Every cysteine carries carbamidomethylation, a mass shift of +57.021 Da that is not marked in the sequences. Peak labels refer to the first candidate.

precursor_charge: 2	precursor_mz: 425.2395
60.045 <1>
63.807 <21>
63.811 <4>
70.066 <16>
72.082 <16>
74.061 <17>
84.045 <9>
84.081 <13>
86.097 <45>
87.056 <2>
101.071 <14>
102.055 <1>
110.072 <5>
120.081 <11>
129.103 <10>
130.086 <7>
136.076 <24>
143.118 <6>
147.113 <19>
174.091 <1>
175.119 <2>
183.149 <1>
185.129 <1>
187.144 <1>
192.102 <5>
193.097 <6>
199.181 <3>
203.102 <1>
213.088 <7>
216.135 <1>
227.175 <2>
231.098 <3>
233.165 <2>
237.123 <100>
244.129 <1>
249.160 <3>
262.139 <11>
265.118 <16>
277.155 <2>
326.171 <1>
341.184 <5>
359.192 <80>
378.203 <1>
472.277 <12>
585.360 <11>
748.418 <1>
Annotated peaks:
147.113,y1+ +K
262.139,y2+ +D
359.192,y3+ +P
472.277,y4+ +L
585.360,y5+ +L
748.418,y6+ +Y
265.118,b2+ +TY
378.203,b3+ +L
129.103,y1-H2O+
130.086,y1-NH3+
244.129,y2-H2O+
341.184,y3-H2O+
74.061,a1+
237.123,a2+
199.181,int. LL-CO
213.088,int. PD
227.175,int. LL
249.160,int. YL-CO
277.155,int. YL
326.171,int. LPD
70.066,imm. P
84.081,imm. K-NH3
86.097,imm. L/I
136.076,imm. Y
Peptide call: TYLLPDK (99%)
Modified residues: none | Elemental formula: C40H64N8O12 | Calculated monoisotopic mass: 848.4644 Da | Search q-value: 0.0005 | Order not shown by the fragments: none

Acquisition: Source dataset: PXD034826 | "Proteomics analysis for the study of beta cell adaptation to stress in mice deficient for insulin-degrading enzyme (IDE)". Species: Mus musculus. Sample conditions: strain: NOD; material: pancreatic islets. The proteins underwent trypsin digestion. For these measurements the instrument was timsTOF. These are deconvoluted peaks, so an ion of higher charge, the precursor included, can appear at its 1+ m/z.